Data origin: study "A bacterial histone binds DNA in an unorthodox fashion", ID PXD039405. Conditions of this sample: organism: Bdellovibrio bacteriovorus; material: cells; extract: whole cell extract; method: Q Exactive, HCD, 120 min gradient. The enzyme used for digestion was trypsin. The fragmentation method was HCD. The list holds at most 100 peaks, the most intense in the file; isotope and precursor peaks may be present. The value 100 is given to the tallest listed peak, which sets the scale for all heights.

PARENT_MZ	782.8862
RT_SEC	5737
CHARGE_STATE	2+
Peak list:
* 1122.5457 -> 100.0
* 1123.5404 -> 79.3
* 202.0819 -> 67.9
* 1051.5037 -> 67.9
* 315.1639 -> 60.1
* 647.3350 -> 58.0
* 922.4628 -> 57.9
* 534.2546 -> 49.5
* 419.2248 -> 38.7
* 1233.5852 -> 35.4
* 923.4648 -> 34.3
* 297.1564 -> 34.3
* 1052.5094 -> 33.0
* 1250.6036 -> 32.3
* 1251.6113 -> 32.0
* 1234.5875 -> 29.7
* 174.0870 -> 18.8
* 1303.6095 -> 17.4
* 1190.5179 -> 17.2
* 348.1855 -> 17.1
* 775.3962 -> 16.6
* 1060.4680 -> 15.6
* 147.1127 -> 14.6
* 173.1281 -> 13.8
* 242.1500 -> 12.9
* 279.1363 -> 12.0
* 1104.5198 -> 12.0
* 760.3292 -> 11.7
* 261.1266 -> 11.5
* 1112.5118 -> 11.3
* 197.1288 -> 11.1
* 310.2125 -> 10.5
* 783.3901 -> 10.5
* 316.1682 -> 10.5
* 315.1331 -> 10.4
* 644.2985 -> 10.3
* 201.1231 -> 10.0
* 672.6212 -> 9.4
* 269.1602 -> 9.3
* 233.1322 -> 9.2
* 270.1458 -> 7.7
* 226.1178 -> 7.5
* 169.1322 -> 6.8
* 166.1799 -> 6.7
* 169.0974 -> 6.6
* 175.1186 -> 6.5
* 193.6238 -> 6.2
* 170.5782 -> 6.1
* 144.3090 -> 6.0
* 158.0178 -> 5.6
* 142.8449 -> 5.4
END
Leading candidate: NSLQAEFQLDANSK
Probability correct: 0.99
Mods: none; Chemical formula: C66H105N19O25; Backbone bonds with an ion: 11 of 13; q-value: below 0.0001; Protein match: ABC-type transport system, permease component (Bd0342, Q6MQW1); Residues whose order the peaks leave open: N1-S2, N12-S13
Peak identities: 147.11 y1, 173.13 internal-SL-CO, 174.09 a2, 201.12 internal-SL, 202.08 b2, 242.15 internal-LQ, 297.16 b3-H2O, 315.16 b3, 316.17 b3 iso1, 348.19 y3, 419.22 y4, 534.25 y5, 647.34 y6, 775.40 y7, 922.46 y8, 923.46 y8 iso1, 1051.50 y9, 1052.51 y9 iso1, 1104.52 y10-H2O, 1122.55 y10, 1123.54 y10 iso1, 1233.59 y11-NH3, 1234.59 y11-NH3 iso1, 1250.60 y11, 1251.61 y11 iso1